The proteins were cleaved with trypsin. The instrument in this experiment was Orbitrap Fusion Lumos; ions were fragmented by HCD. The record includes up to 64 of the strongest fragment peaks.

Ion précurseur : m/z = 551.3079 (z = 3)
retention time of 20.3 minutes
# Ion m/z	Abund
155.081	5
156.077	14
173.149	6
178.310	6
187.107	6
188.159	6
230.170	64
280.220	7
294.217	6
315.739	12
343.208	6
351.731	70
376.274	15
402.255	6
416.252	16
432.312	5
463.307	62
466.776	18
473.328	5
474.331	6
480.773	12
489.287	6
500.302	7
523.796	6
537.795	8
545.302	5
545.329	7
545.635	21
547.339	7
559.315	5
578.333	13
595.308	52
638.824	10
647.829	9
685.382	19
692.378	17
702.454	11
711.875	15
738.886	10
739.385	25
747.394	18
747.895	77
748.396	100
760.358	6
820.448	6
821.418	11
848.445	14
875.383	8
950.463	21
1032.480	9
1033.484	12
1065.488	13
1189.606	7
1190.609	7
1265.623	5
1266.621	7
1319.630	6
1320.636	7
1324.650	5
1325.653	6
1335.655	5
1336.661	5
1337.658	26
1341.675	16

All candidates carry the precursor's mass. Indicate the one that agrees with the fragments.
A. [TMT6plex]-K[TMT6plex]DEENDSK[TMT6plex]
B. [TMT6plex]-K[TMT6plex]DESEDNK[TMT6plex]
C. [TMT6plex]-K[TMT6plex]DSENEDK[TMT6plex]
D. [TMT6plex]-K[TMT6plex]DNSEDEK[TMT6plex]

[TMT6plex]-K[TMT6plex]DEENDSK[TMT6plex] (A).

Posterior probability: 99%
Assigned peaks: cleaved tag = 230.170, b1^2+ = 294.217, b2^2+ = 351.731, y1 = 376.274, b3^2+ = 416.252, y2 = 463.307, b4^2+ = 480.773, b5^2+ = 537.795, precursor-18^3+ = 545.302, precursor-17^3+ = 545.635, y3 = 578.333, b6^2+ = 595.308, b7^2+ = 638.824, y4 = 692.378, b2 = 702.454, y5 = 821.418, y6 = 950.463, y7 = 1065.488, b6 = 1189.606, b6 isotope = 1190.609